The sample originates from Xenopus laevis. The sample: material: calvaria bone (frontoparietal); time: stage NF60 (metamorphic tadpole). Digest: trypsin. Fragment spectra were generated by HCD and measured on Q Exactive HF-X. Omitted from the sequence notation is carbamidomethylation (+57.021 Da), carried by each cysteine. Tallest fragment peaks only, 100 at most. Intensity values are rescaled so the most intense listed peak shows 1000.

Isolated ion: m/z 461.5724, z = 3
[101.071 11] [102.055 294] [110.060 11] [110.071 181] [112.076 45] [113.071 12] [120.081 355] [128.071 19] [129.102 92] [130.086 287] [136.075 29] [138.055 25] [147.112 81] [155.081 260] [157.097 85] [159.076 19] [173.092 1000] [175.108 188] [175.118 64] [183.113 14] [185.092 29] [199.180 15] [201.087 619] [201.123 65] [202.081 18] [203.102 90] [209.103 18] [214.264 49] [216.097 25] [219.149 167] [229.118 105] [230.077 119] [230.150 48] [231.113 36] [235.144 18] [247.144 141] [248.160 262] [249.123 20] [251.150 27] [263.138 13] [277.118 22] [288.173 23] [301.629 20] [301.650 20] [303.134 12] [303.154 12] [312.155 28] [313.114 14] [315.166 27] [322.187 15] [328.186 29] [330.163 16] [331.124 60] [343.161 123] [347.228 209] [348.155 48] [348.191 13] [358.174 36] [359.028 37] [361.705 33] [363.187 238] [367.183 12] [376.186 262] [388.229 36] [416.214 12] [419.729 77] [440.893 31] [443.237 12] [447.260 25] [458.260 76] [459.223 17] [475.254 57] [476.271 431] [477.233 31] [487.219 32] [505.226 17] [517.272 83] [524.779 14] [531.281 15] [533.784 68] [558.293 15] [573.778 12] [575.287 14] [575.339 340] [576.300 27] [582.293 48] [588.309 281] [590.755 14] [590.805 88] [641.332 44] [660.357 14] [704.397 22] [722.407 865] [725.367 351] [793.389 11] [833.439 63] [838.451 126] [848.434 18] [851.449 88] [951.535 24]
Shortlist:
1. TTNDLLHAENVR | 0.50
2. TTNDILHAENVR | 0.50
Leucine and isoleucine cannot be told apart here.
What each peak is, assuming the first: 102.06: imm(E), 110.07: imm(H), 175.11: a2, 175.12: y1, 185.09: b2-H2O, 203.10: b2, 313.11: TND-H2O internal, 322.19: LHA internal, 331.12: TND internal, 343.16: NDL internal, 363.19: y6 2+, 388.23: y3, 419.73: y7 2+, 476.27: y8 2+, 517.27: y4, 524.78: y9-H2O 2+, 533.78: y9 2+, 582.29: y10-NH3 2+, 588.31: y5, 590.81: y10 2+, 641.33: y11 2+, 725.37: y6, 838.45: y7, 951.54: y8